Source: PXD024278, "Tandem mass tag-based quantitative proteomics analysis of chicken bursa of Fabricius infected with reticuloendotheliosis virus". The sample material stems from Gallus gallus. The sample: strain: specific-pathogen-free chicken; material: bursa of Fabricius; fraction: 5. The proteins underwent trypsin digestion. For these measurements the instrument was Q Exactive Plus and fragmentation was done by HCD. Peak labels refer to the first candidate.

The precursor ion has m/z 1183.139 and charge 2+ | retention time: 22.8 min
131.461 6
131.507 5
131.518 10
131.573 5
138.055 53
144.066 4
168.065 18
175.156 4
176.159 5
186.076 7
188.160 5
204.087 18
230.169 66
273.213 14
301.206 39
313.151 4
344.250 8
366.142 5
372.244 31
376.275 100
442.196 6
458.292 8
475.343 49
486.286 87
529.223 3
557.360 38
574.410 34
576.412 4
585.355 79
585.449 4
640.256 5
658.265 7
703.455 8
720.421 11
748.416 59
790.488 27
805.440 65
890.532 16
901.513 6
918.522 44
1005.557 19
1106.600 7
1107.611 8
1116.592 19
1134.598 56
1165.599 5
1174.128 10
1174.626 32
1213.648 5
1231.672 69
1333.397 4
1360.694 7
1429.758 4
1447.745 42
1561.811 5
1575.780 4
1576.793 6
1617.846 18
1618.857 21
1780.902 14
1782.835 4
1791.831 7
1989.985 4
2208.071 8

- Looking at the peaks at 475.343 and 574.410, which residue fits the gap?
  Delta = 99.067; match: valine (V) (residue mass 99.068).

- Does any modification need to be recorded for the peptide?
  Yes. To report: a TMT 6/10/11-plex tag on the N-terminus and a TMT 6/10/11-plex tag on K18.

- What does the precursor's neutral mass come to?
  Subtract 1.00728 from the m/z and multiply the result by 2: 2364.263 Da.

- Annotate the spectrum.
  376.275 y1
475.343 y2
574.410 y3
703.455 y4
790.488 y5
1447.745 y11
1617.846 y13
1780.902 y14
301.206 b1
372.244 b2
486.286 b3
585.355 b4
748.416 b5
805.440 b6
918.522 b7
1005.557 b8
1134.598 b9
1575.780 b13
1989.985 b17
1116.592 b9-H2O
1213.648 b10-H2O
273.213 a1
344.250 a2
458.292 a3
557.360 a4
720.421 a5
890.532 a7
1106.600 a9
1174.128 prec-H2O^2
1174.626 prec-NH3^2
313.151 int PSQ
529.223 int PSQES
658.265 int PSQESE
230.169 whole tag
1107.611 a9 isotope
1576.793 b13 isotope
1618.857 y13 isotope

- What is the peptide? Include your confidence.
  (+229.16)-AANVYGISEPSQESEVVK(+229.16)
Confidence: 0.98

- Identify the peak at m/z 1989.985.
  The ion observed at m/z 1989.985 is b17. It represents the first 17 residues (AANVYGISEPSQESEVV), charge 1+.